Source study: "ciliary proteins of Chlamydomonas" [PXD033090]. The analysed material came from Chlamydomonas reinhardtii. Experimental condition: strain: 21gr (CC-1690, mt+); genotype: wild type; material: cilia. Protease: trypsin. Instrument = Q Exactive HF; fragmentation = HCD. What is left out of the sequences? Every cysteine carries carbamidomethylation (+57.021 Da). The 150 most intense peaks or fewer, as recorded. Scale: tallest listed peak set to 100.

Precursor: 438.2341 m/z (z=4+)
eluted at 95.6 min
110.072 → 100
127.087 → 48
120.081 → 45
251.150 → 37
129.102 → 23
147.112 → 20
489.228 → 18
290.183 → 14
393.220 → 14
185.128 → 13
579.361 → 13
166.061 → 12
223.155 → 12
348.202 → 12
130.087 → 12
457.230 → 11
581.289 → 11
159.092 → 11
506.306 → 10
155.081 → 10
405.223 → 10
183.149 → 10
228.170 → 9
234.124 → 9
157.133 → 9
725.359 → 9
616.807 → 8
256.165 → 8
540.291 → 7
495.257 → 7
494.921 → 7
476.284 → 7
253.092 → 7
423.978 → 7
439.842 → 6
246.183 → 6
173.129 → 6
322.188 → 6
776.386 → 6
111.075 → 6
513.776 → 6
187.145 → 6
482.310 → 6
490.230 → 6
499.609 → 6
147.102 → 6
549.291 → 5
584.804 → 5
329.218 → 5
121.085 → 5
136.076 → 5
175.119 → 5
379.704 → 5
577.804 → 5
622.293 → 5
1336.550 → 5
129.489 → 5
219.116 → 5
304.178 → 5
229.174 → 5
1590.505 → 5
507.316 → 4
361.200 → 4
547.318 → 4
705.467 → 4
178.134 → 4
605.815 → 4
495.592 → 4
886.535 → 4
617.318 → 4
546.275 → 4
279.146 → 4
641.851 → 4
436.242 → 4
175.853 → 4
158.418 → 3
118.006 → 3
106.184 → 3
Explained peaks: imm H 110.072 | imm H+i 111.075 | imm F 120.081 | imm F+i 121.085 | a2 127.087 | y1-H2O 129.102 | y1-NH3 130.087 | y1 147.112 | b2 155.081 | internal LA-CO 157.133 | internal LA 185.128 | internal LH-CO 223.155 | y2-H2O 228.170 | y2 246.183 | internal LH 251.150 | internal HD 253.092 | internal LAA 256.165 | b9^3 304.178 | internal HLA 322.188 | y3-CH4SO 329.218 | internal PLH 348.202 | internal HLAA 393.220 | b4 405.223 | y15^4 423.978 | y8-CH4SO^2 457.230 | y4-CH4SO 476.284 | y8^2 489.228 | y13^3 494.921 | y13^3+i 495.257 | y13^3+2i 495.592 | y5-CH4SO 547.318 | y10-CH4SO^2 549.291 | y10^2 581.289 | y11-CH4SO^2 584.804 | b12^2 605.815 | y11^2 616.807 | y6 725.359 | y7-CH4SO 776.386
Matches:
1. GPLHLAALHDNAFM(ox)VK | almost certain, 99%
Molecular formula: C79H124N22O21S | Monoisotopic mass: 1748.9032 Da | Matched intensity: 69%